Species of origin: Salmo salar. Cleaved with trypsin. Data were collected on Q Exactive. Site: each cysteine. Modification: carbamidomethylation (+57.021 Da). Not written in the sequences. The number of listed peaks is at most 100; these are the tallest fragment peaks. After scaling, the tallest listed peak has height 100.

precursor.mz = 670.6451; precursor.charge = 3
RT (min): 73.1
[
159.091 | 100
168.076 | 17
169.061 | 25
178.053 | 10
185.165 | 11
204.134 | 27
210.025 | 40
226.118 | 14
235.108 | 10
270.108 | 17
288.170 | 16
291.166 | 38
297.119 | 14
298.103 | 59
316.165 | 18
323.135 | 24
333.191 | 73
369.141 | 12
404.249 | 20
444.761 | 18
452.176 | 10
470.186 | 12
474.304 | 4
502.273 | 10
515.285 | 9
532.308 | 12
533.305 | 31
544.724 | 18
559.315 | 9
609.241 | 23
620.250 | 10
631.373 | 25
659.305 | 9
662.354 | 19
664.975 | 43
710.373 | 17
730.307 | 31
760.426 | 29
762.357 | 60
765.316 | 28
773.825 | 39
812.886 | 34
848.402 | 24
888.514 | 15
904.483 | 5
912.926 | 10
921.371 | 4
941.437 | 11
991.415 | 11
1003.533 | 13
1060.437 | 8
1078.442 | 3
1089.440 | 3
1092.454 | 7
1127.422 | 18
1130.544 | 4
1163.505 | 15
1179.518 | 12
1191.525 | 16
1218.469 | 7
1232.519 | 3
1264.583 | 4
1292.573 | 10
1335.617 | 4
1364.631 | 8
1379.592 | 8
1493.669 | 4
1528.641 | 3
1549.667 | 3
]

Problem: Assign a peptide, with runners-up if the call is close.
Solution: QGEATSTRCDELESLWK - 99%

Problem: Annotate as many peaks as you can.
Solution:
333.191	y_2
533.305	y_4
662.354	y_5
904.483	y_7
1179.518	y_9
1335.617	y_10
762.357	y_12^2
812.886	y_13^2
848.402	y_14^2
912.926	y_15^2
941.437	y_16^2
991.415	b_9
316.165	y_2-NH3
659.305	y_10-H2O^2
168.076	b_2-H2O
169.061	b_2-NH3
297.119	b_3-H2O
298.103	b_3-NH3
369.141	b_4-NH3
470.186	b_5-NH3
1089.440	b_10-NH3
544.724	b_10-H2O^2
1218.469	b_11-NH3
609.241	b_11-H2O^2
730.307	b_13-H2O^2
773.825	b_14-H2O^2
664.975	prec-NH3^3
159.091	immonium W

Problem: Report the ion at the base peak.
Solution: m/z 159.091 corresponds to immonium W, i.e. the immonium ion of tryptophan.